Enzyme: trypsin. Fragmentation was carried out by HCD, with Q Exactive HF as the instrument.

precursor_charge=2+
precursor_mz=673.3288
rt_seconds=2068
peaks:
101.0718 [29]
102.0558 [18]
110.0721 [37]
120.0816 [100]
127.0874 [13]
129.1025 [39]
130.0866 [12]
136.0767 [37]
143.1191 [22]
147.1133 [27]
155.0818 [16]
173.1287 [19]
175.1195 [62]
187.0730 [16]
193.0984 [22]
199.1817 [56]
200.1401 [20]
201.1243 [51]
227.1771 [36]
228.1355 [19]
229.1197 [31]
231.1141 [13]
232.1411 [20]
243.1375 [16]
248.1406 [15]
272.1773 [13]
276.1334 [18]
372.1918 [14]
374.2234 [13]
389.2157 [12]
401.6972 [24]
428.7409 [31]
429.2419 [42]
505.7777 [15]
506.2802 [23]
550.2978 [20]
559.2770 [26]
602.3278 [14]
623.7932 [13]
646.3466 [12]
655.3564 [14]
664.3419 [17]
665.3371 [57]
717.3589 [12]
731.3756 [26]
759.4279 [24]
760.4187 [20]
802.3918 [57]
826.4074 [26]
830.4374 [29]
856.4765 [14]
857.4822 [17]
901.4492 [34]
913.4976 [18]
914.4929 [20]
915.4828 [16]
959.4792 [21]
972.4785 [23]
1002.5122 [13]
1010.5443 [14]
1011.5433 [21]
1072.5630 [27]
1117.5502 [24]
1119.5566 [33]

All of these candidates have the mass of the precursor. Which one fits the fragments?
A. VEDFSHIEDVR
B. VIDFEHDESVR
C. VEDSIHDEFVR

Result: C, VEDSIHDEFVR. Matched b and y ions by option: 6 for A, 2 for B and 10 for C.

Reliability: 99%
Peak labels:
ion	m/z
F immonium	120.0816
y1	175.1195
y5	665.3371
y6	802.3918
a2	201.1243
H immonium	110.0721
b2	229.1197
y9++	559.2770
y9	1117.5502
y6++	401.6972
y4	550.2978
E immonium	102.0558
y7	915.4828
y10++	623.7932
y8	1002.5122